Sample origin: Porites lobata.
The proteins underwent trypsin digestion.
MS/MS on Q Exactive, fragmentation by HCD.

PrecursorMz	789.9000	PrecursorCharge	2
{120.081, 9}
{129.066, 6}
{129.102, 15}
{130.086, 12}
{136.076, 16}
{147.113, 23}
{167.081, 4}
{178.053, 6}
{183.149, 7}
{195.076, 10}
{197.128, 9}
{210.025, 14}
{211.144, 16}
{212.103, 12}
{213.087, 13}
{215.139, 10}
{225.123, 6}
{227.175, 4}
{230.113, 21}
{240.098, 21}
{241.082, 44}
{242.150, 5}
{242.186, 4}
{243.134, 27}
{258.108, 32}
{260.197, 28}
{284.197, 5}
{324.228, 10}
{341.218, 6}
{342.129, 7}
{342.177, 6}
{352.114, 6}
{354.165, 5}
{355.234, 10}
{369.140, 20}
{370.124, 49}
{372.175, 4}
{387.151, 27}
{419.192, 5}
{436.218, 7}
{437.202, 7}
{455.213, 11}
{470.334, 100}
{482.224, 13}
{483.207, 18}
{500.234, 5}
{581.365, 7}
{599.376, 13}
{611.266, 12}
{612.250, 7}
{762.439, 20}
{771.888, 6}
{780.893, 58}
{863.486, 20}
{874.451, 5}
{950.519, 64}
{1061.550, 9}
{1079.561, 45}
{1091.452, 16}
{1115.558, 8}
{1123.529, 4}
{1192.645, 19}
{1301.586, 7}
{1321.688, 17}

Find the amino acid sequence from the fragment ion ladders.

The precursor sits at m/z 789.9000 with charge 2+, so the neutral mass is 1577.785 Da.

The y series is read from the C-terminus and starts from water plus a proton (19.018):
y1 147.113: +128.095 = K
y2 260.197: +113.084 = L/I
y4 470.334: +210.137 = tentatively L/I + P, order unknown
y5 599.376: +129.042 = E
y6 762.439: +163.063 = Y
y7 863.486: +101.047 = T
y8 950.519: +87.033 = S
y9 1079.561: +129.042 = E
y10 1192.645: +113.084 = L/I
y11 1321.688: +129.043 = E
Beyond the last y ion, up to the whole peptide (MH+): 257.10 = tentatively A + W, or E + Q, order unknown

b ladder, starting at 1.007 for a proton, read from the N-terminus:
b2 258.108: +257.101 = tentatively A + W, or C(+57.02) + P, or E + Q, order unknown
b3 387.151: +129.043 = E
b4 500.234: +113.083 = L/I

Together the steps give {257.101}ELESTYE{210.137}LK, with each open stretch written as its mass. L is written for L/I.

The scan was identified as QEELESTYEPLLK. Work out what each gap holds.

257.101 = QE (calculated 257.101)
210.137 = PL (calculated 210.137)
Its calculated mass is 1577.782 Da, and the precursor gives 1577.785.

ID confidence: secure, 99%
What each peak is: 470.334 [y4]; 950.519 [y8]; 780.893 [precursor-H2O^2]; 370.124 [b3-NH3]; 1079.561 [y9]; 241.082 [b2-NH3]; 258.108 [b2]; 260.197 [y2]; 387.151 [b3]; 243.134 [internal EL]; 147.113 [y1]; 240.098 [b2-H2O]; 230.113 [a2]; 762.439 [y6]; 863.486 [y7]; 369.140 [b3-H2O]; 1192.645 [y10]; 483.207 [b4-NH3]; 1321.688 [y11]; 1091.452 [b9-H2O]; 211.144 [internal PL]; 136.076 [Imm-Y]; 129.102 [y1-H2O]; 599.376 [y5]; 482.224 [b4-H2O]; 611.266 [b5-H2O]; 130.086 [y1-NH3]; 215.139 [internal EL-CO]; 324.228 [internal PLL]; 1061.550 [y9-H2O]; 183.149 [internal PL-CO]; 612.250 [b5-NH3]; 581.365 [y5-H2O]; 1301.586 [b11-H2O]; 225.123 [internal EL-H2O]; 354.165 [internal EEL-H2O]; 500.234 [b4]; 242.186 [y2-H2O]; 227.175 [internal LL]; 372.175 [internal EEL]